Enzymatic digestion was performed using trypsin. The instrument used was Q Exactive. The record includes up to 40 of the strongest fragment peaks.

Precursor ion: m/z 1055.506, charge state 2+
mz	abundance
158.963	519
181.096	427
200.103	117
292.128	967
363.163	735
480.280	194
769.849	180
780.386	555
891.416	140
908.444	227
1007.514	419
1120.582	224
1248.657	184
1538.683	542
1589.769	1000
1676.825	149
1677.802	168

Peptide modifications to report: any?
No, none.

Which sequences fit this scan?
1) YQAASPDEGALVQGGADLGYK - very high, 99%

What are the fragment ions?
480.280 y4, 780.386 y8, 908.444 y9, 1007.514 y10, 1248.657 y13, 1589.769 y16, 292.128 b2, 363.163 b3, 891.416 y9-NH3, 200.103 QA internal

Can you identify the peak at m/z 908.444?
The ion at m/z 908.444 is y9, corresponding to the last 9 residues (QGGADLGYK), charge 1+.

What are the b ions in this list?
b2 and b3.

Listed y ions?
y4, y8, y9, y10, y13 and y16.